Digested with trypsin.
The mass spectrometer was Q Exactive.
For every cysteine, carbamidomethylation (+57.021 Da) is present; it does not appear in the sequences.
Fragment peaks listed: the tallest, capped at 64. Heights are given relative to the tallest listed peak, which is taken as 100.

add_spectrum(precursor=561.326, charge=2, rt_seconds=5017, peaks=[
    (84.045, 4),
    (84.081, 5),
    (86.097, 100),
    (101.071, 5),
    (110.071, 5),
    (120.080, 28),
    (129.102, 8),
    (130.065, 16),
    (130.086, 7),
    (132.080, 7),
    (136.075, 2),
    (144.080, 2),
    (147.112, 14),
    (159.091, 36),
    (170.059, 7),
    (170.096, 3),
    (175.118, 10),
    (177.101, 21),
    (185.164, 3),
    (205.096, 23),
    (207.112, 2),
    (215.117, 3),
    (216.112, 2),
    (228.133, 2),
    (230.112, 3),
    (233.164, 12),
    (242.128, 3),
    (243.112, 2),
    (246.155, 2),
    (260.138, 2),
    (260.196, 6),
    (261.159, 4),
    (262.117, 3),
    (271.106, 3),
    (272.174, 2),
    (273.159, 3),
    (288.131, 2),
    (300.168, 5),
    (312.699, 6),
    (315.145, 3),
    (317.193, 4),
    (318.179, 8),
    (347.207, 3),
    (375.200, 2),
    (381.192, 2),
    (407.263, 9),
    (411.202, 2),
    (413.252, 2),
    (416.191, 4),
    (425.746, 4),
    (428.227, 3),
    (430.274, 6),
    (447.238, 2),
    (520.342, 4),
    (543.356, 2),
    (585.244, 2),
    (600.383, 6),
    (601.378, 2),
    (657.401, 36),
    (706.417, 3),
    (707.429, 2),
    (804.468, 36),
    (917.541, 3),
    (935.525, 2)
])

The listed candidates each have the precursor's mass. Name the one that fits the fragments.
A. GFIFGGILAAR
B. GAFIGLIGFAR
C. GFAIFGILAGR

Option A. Matched b and y ions by option: 10 for A, 2 for B and 3 for C.

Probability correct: 0.99
Identified fragments:
immonium L/I: 86.097
immonium F: 120.080
y1: 175.118
a2: 177.101
b2: 205.096
int. GGI: 228.133
int. FI-CO: 233.164
y2: 246.155
int. FI: 261.159
int. FGG: 262.117
b3-H2O: 300.168
y3: 317.193
b3: 318.179
int. IFGG: 375.200
y4-NH3: 413.252
y4: 430.274
b4-H2O: 447.238
y5: 543.356
y6: 600.383
y7: 657.401
y8: 804.468